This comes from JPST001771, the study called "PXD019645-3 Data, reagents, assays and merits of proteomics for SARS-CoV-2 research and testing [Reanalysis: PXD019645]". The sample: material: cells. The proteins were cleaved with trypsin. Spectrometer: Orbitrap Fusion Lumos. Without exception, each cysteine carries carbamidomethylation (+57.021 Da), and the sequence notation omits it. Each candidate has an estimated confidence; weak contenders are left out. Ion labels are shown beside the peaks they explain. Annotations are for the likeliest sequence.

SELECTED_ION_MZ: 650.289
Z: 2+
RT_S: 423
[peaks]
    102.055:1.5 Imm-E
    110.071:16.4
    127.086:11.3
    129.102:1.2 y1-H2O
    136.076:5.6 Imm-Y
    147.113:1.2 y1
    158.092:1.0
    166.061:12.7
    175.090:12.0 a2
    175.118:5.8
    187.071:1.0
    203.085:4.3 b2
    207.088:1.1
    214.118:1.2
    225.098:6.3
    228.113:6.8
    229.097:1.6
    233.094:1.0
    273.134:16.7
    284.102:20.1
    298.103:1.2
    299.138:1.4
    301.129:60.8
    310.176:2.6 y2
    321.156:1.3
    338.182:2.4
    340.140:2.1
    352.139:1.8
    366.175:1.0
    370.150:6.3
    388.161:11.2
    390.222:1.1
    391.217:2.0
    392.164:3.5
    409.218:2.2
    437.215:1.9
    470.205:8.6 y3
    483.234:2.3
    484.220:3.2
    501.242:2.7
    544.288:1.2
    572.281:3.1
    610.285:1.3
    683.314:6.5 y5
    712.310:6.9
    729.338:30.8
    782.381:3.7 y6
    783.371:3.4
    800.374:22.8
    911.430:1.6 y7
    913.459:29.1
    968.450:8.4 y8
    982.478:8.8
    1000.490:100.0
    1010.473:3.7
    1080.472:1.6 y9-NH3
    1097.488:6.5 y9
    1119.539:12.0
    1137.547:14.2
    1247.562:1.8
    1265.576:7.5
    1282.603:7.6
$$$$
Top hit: AMEGEVNVCYK (prob. 90%)
Modified residues: only the fixed ones
Calculated monoisotopic mass: 1298.5635 Da
Backbone bonds with an ion: 8 of 10
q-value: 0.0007
Precursor neutral mass: 1298.563 Da
Order taken from the database: A1-M2, N7-V8